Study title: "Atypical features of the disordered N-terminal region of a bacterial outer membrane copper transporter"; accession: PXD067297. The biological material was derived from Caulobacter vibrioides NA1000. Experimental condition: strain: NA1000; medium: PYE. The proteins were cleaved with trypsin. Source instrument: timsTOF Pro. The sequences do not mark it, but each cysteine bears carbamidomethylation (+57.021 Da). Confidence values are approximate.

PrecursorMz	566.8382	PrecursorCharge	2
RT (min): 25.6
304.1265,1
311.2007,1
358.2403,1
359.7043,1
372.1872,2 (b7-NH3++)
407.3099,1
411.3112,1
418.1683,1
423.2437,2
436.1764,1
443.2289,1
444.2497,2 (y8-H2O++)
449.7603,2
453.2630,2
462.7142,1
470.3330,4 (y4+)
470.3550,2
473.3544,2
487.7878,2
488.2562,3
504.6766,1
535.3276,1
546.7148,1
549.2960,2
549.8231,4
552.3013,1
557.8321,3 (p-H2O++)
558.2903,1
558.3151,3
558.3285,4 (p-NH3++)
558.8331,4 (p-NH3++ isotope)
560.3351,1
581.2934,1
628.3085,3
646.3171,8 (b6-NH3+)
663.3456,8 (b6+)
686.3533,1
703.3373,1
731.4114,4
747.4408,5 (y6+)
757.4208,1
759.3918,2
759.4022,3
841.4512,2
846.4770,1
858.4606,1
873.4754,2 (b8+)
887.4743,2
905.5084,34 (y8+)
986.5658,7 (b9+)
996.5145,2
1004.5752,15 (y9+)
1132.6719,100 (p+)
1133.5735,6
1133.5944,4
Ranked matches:
- KVGTYNPLLK, 99%
Chemical formula: C53H89N13O14
Precursor mass error: -3.0 ppm
Matched intensity: 72%
Protein: Small ribosomal subunit protein bS16 (rpsP, B8GVS9)
Taxon: Caulobacter vibrioides
Termini: one end was not made by the enzyme